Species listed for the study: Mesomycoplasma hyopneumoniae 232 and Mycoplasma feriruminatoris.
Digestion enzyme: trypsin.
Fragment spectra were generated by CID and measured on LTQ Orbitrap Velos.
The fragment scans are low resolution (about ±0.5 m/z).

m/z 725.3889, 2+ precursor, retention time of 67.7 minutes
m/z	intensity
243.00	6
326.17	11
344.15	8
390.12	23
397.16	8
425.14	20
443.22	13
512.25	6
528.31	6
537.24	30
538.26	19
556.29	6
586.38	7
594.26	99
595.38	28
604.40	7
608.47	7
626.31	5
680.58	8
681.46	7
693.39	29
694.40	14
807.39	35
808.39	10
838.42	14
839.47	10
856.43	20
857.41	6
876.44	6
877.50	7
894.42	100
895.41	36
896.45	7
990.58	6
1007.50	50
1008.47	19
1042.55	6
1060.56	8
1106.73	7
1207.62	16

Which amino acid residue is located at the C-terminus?
R = arginine.

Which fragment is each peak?
b2: 243.00
b3-H2O: 326.17
b3: 344.15
y3: 390.12
b4-H2O: 425.14
b4: 443.22
a5: 528.31
y4: 537.24
b5: 556.29
y5: 594.26
y5 13C: 595.38
y11^2+: 604.40
b6-NH3: 626.31
y6: 693.39
y6 13C: 694.40
y7: 807.39
y7 13C: 808.39
b8-H2O: 838.42
b8: 856.43
b8 13C: 857.41
y8-H2O: 876.44
y8-NH3: 877.50
y8: 894.42
y8 13C: 895.41
y9-NH3: 990.58
y9: 1007.50
y9 13C: 1008.47
b10-H2O: 1042.55
b10: 1060.56
y10: 1106.73
y11: 1207.62

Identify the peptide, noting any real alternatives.
1) IETVISNVGFSQR, almost certain, 99%